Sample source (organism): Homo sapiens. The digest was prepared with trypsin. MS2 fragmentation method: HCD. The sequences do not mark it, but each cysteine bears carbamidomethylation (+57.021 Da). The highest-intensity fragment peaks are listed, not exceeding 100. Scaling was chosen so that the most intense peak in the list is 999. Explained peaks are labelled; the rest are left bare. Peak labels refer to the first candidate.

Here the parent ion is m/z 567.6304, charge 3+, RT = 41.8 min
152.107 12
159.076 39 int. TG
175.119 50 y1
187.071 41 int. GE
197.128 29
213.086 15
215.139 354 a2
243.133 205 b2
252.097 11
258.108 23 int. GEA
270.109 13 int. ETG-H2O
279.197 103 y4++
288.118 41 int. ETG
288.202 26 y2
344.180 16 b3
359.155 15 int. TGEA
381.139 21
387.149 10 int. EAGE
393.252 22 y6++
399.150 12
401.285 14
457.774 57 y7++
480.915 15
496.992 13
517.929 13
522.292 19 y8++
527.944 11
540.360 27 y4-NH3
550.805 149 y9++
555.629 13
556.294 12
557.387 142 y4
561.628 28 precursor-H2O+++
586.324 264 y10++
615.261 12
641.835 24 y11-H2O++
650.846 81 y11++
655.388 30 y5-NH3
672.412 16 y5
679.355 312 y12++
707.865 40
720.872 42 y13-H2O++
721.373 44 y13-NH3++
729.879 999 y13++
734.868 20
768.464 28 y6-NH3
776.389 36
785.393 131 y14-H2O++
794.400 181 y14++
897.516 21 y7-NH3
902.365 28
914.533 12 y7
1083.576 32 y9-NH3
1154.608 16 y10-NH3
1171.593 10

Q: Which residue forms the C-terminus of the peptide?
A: Arginine (R).

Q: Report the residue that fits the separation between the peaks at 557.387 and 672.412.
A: Between the peaks lies a gap of 115.025, matching aspartate (D), for which the residue mass is 115.027.

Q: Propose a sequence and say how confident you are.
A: LETGEAGEELDLRLR
Match confidence: confident, 99%

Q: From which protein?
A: Reticulon-2 (RTN2, O75298), residues 179 to 193.

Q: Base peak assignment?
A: The signal at m/z 729.879 corresponds to y13++, namely the last 13 residues (TGEAGEELDLRLR), charge 2+.

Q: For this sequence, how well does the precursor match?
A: Taking 567.6320 as the calculated m/z, the error equals -2.8 ppm.